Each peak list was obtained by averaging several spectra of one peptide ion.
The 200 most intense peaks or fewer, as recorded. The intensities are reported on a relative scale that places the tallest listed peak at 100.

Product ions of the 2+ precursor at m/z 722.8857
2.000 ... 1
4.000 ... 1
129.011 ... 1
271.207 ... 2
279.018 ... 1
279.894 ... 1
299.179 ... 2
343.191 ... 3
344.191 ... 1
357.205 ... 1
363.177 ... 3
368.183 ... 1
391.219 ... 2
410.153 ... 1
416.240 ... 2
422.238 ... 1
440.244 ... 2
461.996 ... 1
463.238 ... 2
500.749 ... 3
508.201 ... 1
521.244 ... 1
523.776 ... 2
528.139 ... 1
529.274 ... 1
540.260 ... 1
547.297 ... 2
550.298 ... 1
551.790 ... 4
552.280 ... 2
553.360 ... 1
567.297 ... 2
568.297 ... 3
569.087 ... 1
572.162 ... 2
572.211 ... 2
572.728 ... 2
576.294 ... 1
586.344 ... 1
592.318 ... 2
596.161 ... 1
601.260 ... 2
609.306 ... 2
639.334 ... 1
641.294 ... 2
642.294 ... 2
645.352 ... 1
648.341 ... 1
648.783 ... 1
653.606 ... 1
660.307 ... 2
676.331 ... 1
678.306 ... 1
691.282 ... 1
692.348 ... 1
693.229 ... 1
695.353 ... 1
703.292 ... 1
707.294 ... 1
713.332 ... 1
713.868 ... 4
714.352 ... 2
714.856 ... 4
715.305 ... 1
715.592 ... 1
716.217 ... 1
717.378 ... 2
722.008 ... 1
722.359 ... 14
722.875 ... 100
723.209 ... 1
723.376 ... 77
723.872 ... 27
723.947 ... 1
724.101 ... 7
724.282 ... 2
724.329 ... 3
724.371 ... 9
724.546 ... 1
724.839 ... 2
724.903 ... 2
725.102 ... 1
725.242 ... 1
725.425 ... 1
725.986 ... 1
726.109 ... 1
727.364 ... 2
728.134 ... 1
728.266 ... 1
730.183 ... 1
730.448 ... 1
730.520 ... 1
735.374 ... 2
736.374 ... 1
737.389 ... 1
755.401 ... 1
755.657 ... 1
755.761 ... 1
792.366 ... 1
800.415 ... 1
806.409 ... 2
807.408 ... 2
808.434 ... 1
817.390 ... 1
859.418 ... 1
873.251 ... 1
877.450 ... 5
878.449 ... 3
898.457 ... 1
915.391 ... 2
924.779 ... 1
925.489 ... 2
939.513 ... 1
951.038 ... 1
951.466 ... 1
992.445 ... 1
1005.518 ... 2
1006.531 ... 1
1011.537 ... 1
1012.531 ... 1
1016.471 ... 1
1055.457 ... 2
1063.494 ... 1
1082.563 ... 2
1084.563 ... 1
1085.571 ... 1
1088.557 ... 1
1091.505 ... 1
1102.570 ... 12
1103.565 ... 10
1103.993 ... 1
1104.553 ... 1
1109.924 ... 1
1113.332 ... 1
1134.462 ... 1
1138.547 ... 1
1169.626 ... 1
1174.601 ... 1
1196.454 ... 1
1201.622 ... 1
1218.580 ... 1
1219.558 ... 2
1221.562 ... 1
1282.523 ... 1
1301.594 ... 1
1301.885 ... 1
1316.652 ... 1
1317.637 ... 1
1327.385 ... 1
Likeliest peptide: KDVPQAASTLASEK
Estimated probability: 99%
Molecular formula: C61H105N17O23; Intensity explained: 69%; Bond coverage: 12 of 13
Matched peaks:
b3: 343.191
b3 iso1: 344.191
y3: 363.177
y7^2+: 368.183
b4-H2O: 422.238
b4: 440.244
y5-H2O: 529.274
y5: 547.297
b5-H2O: 550.298
y11^2+: 551.790
b5: 568.297
b12-H2O^2+: 576.294
y12-H2O^2+: 592.318
b6: 639.334
b13-NH3^2+: 641.294
y6: 648.341
b7-H2O: 692.348
precursor-H2O^2+: 713.868
precursor-NH3^2+: 714.352
y7-H2O: 717.378
precursor^2+: 722.875
precursor^2+ iso1: 723.376
precursor^2+ iso2: 723.872
y7: 735.374
y7 iso1: 736.374
y7 iso2: 737.389
y8: 806.409
y8 iso1: 807.408
y9-H2O: 859.418
y9: 877.450
y9 iso1: 878.449
b9: 898.457
y10: 1005.518
y10 iso1: 1006.531
b10: 1011.537
b10 iso1: 1012.531
b11: 1082.563
y11-H2O: 1084.563
y11-H2O iso1: 1085.571
y11: 1102.570
y11 iso1: 1103.565
y11 iso2: 1104.553
b12: 1169.626
y12: 1201.622
y13: 1316.652
y13 iso1: 1317.637

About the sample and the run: This one is from Zea mays. These are CID spectra.